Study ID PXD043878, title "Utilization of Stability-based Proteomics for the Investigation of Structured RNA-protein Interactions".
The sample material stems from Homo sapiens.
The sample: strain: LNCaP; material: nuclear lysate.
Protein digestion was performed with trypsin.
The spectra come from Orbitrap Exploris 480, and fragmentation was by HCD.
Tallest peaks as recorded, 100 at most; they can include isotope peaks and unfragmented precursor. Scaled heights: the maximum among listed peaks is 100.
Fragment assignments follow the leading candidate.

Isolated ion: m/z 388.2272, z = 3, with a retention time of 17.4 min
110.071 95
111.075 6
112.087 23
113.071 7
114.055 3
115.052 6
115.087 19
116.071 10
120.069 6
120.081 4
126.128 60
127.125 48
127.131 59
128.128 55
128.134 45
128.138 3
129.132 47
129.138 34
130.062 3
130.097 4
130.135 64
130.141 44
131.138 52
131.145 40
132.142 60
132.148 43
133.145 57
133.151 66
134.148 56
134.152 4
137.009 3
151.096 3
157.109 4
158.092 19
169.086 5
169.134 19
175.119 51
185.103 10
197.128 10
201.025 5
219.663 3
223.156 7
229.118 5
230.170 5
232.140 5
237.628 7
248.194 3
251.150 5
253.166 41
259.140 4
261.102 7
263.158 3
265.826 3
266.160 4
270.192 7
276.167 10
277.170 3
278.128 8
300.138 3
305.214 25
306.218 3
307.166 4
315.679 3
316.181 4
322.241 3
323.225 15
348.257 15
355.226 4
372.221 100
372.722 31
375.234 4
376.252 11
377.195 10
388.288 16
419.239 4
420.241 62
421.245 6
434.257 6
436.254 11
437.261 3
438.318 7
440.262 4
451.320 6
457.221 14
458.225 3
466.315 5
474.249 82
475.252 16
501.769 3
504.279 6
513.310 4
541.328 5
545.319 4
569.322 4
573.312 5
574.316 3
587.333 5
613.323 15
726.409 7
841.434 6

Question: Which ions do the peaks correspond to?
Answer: 112.087 [immonium R-NH3] | 126.128 [tag reporter] | 127.125 [tag reporter] | 127.131 [tag reporter] | 128.128 [tag reporter] | 128.134 [tag reporter] | 128.138 [tag reporter] | 129.132 [tag reporter] | 129.138 [tag reporter] | 130.135 [tag reporter] | 130.141 [tag reporter] | 131.138 [tag reporter] | 131.145 [tag reporter] | 132.142 [tag reporter] | 132.148 [tag reporter] | 133.145 [tag reporter] | 133.151 [tag reporter] | 134.148 [tag reporter] | 134.152 [tag reporter] | 157.109 [y_1-H2O] | 158.092 [y_1-NH3] | 169.134 [internal PV-CO] | 175.119 [y_1] | 197.128 [internal PV] | 237.628 [y_4 2+] | 261.102 [y_2-NH3] | 270.192 [internal IR] | 278.128 [y_2] | 300.138 [internal PVC] | 305.214 [cleaved tag] | 306.218 [cleaved tag isotope] | 307.166 [y_5-NH3 2+] | 315.679 [y_5 2+] | 372.221 [y_6 2+] | 372.722 [y_6 2+ isotope] | 377.195 [y_3] | 420.241 [b_1] | 421.245 [b_1 isotope] | 457.221 [y_4-NH3] | 458.225 [y_4-NH3 isotope] | 466.315 [internal IRPV] | 474.249 [y_4] | 475.252 [y_4 isotope] | 613.323 [y_5-NH3] | 726.409 [y_6-NH3]

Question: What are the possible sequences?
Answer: (+304.21)-DIRPVCR
Estimated probability: 99%